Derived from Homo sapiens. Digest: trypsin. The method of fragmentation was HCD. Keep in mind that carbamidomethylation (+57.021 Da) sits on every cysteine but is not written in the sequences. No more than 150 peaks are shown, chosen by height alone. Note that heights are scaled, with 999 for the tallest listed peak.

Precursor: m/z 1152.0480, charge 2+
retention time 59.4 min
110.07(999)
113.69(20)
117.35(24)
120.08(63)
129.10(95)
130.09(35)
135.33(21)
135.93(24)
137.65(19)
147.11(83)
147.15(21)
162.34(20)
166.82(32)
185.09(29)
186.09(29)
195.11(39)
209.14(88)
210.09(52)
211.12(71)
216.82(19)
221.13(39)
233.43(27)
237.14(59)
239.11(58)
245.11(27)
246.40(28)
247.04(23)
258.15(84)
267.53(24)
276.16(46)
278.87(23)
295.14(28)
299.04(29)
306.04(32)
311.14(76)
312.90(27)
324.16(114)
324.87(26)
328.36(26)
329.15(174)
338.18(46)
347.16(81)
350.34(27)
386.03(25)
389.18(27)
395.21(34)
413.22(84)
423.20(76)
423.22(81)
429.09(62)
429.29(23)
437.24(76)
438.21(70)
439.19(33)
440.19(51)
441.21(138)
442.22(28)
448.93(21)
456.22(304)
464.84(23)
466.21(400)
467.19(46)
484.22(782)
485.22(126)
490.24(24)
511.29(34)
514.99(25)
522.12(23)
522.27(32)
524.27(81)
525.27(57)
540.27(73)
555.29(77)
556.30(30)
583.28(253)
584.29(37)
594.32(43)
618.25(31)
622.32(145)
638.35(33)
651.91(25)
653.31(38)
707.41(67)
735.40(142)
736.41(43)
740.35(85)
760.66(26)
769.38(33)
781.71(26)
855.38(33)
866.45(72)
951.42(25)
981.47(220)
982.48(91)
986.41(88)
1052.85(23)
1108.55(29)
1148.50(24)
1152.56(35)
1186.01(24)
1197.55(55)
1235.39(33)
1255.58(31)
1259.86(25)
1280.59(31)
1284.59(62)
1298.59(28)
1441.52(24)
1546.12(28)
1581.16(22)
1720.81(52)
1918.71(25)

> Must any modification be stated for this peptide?
Yes, report carbamylation on the N-terminus.

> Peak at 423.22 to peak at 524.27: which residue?
The step is 101.05; threonine (T) has residue mass 101.05 and matches it.

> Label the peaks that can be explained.
y1 +K (147.11) | y2 +E (276.16) | y3 +F (423.22) | y4 +T (524.27) | y5 +E (653.31) | y6 +S (740.35) | y7 +D (855.38) | y8 +M (986.41) | y11 +GQI (1284.59) | y15 (1720.81) | b3 +[+43.0058]-TTT (347.16) | b4 +H (484.22) | b5 +V (583.28) | y1-H2O (129.10) | y1-NH3 (130.09) | y2-H2O (258.15) | b3-H2O (329.15) | b4-H2O (466.21) | a4 (456.22) | a5 (555.29) | int GQ (186.09) | int PP (195.11) | int HV-CO (209.14) | int TH-CO (211.12) | int HV (237.14) | int TH (239.11) | int PPE (324.16) | int THV (338.18) | int PPEL (437.24) | int PELGQ (525.27) | int PPELGQ (622.32) | imm(H) (110.07) | imm(F) (120.08) | b4 13C (485.22) | b5 13C (584.29)

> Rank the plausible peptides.
[+43.0058]-TTTHVPPELGQIMDSETFEK - high, 99%

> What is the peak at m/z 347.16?
m/z 347.16 is b3: the first 3 residues (TTT), charge 1+.

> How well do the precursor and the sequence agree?
The error is +1.2 ppm, given a calculated m/z of 1152.0466.

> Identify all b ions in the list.
b3, b4 and b5.

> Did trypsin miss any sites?
No missed sites.